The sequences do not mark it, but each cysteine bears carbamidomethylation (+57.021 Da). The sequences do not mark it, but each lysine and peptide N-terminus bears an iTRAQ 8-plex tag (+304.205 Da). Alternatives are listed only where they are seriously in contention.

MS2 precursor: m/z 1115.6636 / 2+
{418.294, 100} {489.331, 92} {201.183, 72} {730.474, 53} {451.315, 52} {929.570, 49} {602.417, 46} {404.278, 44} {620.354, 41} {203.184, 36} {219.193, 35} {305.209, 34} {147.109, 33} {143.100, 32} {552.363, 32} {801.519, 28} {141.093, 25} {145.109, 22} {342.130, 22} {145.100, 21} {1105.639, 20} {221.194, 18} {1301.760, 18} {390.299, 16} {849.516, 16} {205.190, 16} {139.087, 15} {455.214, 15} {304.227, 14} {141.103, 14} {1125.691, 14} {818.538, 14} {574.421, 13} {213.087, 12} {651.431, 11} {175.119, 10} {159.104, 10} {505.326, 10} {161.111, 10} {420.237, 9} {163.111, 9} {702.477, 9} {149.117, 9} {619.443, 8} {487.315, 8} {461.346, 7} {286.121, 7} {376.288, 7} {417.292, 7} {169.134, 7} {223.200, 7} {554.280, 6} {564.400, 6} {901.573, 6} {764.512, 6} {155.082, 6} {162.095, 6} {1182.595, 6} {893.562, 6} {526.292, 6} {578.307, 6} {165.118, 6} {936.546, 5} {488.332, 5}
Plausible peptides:
1. LALQAQPVPDELVTK | 0.99
PTMs: only the fixed ones; Calculated monoisotopic mass: 2229.3194 Da; Mass error: -3.0 ppm; Intensity explained: 51%; Bonds covered: 12 of 14; Protein match: Ankyrin-1 (ANK1, P16157); Protein's organism: Homo sapiens; Neutral mass: 2229.313 Da
What each peak is: internal-PD at 213.09 | tag ion at 305.21 | internal-PDE at 342.13 | a1+ at 390.30 | b1+ at 418.29 | y1+ at 451.32 | internal-PDEL at 455.21 | b2+ at 489.33 | y2+ at 552.36 | internal-PDELV at 554.28 | a3+ at 574.42 | b3+ at 602.42 | y3+ at 651.43 | a4+ at 702.48 | b4+ at 730.47 | y4+ at 764.51 | b5+ at 801.52 | y5+ at 893.56 | a6+ at 901.57 | b6+ at 929.57 | y7+ at 1105.64 | b8+ at 1125.69 | y9+ at 1301.76

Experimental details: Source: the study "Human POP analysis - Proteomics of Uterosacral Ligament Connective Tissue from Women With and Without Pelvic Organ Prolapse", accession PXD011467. Origin (species): Homo sapiens. Sample details: material: uterosacral ligament connective tissue. Digestion: trypsin. Acquired on Q Exactive.